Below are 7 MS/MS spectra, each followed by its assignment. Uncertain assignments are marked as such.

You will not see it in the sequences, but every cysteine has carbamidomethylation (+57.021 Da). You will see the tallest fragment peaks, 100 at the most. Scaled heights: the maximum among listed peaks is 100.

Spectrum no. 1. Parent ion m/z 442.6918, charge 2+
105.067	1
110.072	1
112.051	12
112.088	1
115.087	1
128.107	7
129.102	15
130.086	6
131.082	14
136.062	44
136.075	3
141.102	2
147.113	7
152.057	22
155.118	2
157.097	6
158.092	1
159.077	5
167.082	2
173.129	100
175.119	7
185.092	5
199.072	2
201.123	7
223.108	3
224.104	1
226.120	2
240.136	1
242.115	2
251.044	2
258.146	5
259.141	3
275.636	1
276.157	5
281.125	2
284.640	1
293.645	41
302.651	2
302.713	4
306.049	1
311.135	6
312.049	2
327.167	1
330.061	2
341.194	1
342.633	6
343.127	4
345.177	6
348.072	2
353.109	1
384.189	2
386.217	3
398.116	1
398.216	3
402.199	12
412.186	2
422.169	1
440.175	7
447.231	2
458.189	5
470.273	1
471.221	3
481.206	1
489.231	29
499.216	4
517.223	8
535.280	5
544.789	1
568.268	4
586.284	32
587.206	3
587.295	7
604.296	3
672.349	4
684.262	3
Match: SIPSGS[+79.9663]EK 85%; SIPS[+79.9663]GSEK 10%
The peaks do not settle the modification site.
Chemical formula: C33H58N9O17P; Monoisotopic mass: 883.3688 Da
Assigned peaks (best match):
* 129.102 = y1-H2O
* 130.086 = y1-NH3
* 147.113 = y1
* 157.097 = int. PS-CO
* 167.082 = int. PS-H2O
* 173.129 = a2
* 185.092 = int. PS
* 201.123 = b2
* 224.104 = int. PSG-H2O
* 242.115 = int. PSG
* 258.146 = y2-H2O
* 276.157 = y2
* 293.645 = y6-H3PO4++
* 342.633 = y6++
* 345.177 = y3-H3PO4
* 402.199 = y4-H3PO4
* 489.231 = y5-H3PO4
* 586.284 = y6-H3PO4
* 587.206 = y5
* 684.262 = y6

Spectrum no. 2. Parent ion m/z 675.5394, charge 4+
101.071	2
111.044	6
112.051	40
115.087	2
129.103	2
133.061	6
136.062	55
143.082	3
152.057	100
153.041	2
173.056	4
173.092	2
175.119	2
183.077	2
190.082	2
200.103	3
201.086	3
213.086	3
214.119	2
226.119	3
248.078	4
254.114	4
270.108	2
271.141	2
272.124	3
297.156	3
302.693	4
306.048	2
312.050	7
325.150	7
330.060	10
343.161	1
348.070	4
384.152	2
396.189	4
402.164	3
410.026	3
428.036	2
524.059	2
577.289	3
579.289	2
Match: EAAAAAQAGTPTTSHSHQEINGS[+79.9663]PDGN 30%; EAAAAAQAGT[+79.9663]PTTSHSHQEINGSPDGN 15%; EAAAAAQAGTPTTSHS[+79.9663]HQEINGSPDGN 5%; EAAAAAQAGTPTTS[+79.9663]HSHQEINGSPDGN 5%
The peaks do not settle the modification site.
Assigned peaks (best match):
* 101.071 = Imm-Q
* 133.061 = y1
* 173.056 = y2-NH3
* 173.092 = a2
* 183.077 = b2-H2O
* 190.082 = y2
* 201.086 = b2
* 254.114 = b3-H2O
* 272.124 = b3
* 325.150 = b4-H2O
* 343.161 = b4
* 384.152 = y4-H2O
* 396.189 = b5-H2O
* 402.164 = y4

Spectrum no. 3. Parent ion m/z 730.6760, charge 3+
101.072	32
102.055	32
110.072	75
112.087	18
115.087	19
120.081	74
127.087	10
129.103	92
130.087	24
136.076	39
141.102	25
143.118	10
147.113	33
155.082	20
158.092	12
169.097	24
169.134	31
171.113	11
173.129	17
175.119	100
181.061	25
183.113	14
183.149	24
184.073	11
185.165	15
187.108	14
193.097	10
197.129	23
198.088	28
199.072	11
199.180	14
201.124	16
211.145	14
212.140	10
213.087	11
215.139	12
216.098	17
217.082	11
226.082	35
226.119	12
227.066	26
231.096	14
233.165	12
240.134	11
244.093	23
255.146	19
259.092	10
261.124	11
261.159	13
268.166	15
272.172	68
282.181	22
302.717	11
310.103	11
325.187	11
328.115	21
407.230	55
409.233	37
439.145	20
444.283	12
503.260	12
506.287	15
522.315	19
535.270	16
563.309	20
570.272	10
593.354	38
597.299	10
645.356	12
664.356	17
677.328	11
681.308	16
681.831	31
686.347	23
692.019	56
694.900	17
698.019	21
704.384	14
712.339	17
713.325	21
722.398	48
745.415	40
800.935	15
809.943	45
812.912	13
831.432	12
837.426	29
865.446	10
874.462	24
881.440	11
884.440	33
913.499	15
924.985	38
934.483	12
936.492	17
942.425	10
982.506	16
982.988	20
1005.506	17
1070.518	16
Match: QDTEETVRKS[+79.9663]VDEALHPR 99%
Chemical formula: C87H145N28O36P; Monoisotopic mass: 2189.0114 Da
Assigned peaks:
* 101.072 = a1
* 102.055 = Imm-E
* 110.072 = Imm-H
* 112.087 = Imm-R-NH3
* 158.092 = y1-NH3
* 175.119 = y1
* 216.098 = a2
* 226.082 = b2-H2O
* 227.066 = b2-NH3
* 244.093 = b2
* 255.146 = y2-NH3
* 272.172 = y2
* 328.115 = b3-NH3
* 409.233 = y3
* 503.260 = y9-H3PO4++
* 522.315 = y4
* 535.270 = b9-H2O++
* 593.354 = y5
* 645.356 = y11-H3PO4++
* 694.900 = y12-H3PO4++
* 698.019 = precursor-H3PO4+++
* 704.384 = y6-H2O
* 722.398 = y6
* 745.415 = y13-H3PO4++
* 809.943 = y14-H3PO4++
* 837.426 = y7
* 874.462 = y15-H3PO4++
* 924.985 = y16-H3PO4++
* 936.492 = y8
* 942.425 = b8-NH3
* 982.506 = y17-H3PO4++
* 1005.506 = y9-H3PO4
* 1070.518 = b9-NH3

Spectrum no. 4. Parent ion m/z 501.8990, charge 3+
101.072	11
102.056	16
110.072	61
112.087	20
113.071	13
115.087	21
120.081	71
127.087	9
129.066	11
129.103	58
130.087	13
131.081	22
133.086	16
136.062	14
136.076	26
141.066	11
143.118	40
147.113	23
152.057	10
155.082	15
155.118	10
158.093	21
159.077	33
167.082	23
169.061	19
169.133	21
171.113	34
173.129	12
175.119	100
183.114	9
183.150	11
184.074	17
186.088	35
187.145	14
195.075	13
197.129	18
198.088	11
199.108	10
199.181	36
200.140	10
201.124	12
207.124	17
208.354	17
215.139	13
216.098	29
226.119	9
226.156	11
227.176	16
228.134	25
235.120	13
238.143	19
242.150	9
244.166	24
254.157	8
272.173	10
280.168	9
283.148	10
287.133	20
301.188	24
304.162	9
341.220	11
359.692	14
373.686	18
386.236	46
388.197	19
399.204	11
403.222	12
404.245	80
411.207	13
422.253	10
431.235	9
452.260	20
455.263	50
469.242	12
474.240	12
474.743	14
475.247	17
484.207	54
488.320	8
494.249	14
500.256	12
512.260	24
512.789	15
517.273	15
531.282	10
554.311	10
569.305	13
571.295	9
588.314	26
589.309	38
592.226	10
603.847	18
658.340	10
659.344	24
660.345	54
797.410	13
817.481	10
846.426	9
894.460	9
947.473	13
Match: RGS[+79.9663]QTPHATQNAR 80%; RGSQT[+79.9663]PHATQNAR 20%
The peaks do not settle the modification site.
Assigned peaks (best match):
* 101.072 = Imm-Q
* 110.072 = Imm-H
* 112.087 = Imm-R-NH3
* 158.093 = y1-NH3
* 175.119 = y1
* 283.148 = b3-H3PO4
* 373.686 = b7-H3PO4++
* 399.204 = y7++
* 411.207 = b4-H3PO4
* 469.242 = precursor-H3PO4+++
* 512.260 = b5-H3PO4
* 571.295 = y5-H2O
* 589.309 = y5
* 592.226 = b5-H2O
* 660.345 = y6
* 797.410 = y7
* 894.460 = y8

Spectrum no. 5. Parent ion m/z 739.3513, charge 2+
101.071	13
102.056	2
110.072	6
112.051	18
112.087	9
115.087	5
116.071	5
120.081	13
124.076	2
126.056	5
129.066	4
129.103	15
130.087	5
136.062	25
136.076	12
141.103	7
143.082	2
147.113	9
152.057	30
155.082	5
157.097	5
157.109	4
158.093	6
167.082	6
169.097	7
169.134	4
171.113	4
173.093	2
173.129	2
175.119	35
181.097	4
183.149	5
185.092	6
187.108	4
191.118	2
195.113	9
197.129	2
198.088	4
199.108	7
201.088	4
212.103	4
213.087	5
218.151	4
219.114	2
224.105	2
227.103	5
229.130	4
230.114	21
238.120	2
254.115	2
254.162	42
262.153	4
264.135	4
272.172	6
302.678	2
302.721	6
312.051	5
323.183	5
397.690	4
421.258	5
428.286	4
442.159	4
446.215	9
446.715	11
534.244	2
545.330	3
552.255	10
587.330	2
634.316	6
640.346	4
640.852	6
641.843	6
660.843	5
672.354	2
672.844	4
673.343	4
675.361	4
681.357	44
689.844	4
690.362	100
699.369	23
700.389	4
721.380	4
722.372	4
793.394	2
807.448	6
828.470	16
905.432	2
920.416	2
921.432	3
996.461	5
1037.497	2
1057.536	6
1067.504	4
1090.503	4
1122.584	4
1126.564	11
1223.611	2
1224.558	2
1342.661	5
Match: RPS[+79.9663]NDQLQAAAAR 99%
Chemical formula: C56H97N22O23P; Monoisotopic mass: 1476.6835 Da
Assigned peaks:
* 101.071 = Imm-Q
* 112.087 = Imm-R-NH3
* 157.109 = y1-H2O
* 158.093 = y1-NH3
* 175.119 = y1
* 229.130 = y2-NH3
* 254.162 = b2
* 323.183 = b3-H3PO4
* 552.255 = b5-H3PO4
* 587.330 = y6
* 690.362 = precursor-H3PO4++
* 793.394 = b7-H3PO4
* 828.470 = y8
* 1057.536 = y10
* 1126.564 = y11-H3PO4
* 1223.611 = y12-H3PO4
* 1224.558 = y11

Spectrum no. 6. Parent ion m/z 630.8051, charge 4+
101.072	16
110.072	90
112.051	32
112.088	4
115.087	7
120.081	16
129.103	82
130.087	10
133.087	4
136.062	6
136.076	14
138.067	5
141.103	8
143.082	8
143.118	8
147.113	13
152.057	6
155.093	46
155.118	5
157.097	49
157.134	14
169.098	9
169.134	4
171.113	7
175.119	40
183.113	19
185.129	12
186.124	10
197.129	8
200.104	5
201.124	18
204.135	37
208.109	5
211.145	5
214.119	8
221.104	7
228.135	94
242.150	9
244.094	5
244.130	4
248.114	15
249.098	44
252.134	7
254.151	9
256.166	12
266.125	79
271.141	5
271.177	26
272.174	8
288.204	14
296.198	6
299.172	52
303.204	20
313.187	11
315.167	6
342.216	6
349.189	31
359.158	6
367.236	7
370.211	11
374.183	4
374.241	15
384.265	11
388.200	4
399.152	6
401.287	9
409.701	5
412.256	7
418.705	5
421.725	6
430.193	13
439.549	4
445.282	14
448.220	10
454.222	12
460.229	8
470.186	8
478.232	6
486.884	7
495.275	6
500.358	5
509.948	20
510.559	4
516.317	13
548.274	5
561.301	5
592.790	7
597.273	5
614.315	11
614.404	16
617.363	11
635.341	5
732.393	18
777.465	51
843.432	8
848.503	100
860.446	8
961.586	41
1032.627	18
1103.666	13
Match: HQPPAT[+79.9663]PGREHTSALQDTAAAVGK 90%; HQPPATPGREHTS[+79.9663]ALQDTAAAVGK 5%
The peaks do not settle the modification site.
Chemical formula: C103H167N34O38P; Monoisotopic mass: 2519.1918 Da
Assigned peaks (best match):
* 101.072 = Imm-Q
* 110.072 = Imm-H
* 112.088 = Imm-R-NH3
* 129.103 = y1-H2O
* 130.087 = y1-NH3
* 147.113 = y1
* 186.124 = y2-H2O
* 204.135 = y2
* 214.119 = int. AAA
* 228.135 = int. AVG
* 242.150 = int. AAV
* 244.130 = int. TAA
* 248.114 = b2-H2O
* 249.098 = b2-NH3
* 266.125 = b2
* 299.172 = int. AAVG
* 303.204 = y3
* 313.187 = int. ALQ
* 315.167 = int. TAAA
* 359.158 = int. DTAA
* 374.241 = y4
* 421.725 = y9-H2O++
* 430.193 = b11+++
* 445.282 = y5
* 460.229 = b4
* 516.317 = y6
* 614.315 = b6-H3PO4
* 617.363 = y7
* 732.393 = y8
* 843.432 = y9-NH3
* 860.446 = y9

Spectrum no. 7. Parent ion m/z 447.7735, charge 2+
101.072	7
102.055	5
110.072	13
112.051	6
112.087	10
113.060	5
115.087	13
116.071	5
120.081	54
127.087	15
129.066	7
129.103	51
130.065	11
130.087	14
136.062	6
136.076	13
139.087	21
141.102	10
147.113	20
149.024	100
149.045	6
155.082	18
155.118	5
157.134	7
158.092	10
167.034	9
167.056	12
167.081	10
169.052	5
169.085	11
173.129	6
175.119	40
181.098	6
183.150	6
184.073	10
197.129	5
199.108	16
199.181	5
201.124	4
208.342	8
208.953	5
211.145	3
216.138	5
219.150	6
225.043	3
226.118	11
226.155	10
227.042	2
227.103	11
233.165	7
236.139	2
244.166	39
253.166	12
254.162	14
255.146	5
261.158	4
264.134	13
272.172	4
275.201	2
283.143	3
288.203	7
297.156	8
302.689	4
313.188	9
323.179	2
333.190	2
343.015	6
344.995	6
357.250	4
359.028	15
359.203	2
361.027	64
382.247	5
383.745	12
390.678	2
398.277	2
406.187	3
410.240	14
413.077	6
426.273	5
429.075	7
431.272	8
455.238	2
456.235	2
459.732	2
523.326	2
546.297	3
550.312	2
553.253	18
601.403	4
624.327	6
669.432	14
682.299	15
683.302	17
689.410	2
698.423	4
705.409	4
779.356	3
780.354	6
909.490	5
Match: AGPGAALLPK 90%
Chemical formula: C41H71N11O11; Monoisotopic mass: 893.5335 Da
Assigned peaks:
* 101.072 = a2
* 129.066 = b2
* 129.103 = y1-H2O
* 130.087 = y1-NH3
* 147.113 = y1
* 226.118 = b3
* 226.155 = y2-H2O
* 244.166 = y2
* 255.146 = a4
* 283.143 = b4
* 357.250 = y3
* 383.745 = y8++
* 669.432 = y7

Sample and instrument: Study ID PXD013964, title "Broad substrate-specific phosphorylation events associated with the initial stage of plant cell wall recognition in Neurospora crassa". This sample is of Neurospora crassa origin. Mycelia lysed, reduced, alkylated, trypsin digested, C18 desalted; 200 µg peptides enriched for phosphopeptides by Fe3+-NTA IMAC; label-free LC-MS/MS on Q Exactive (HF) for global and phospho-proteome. Proteins were proteolysed with trypsin.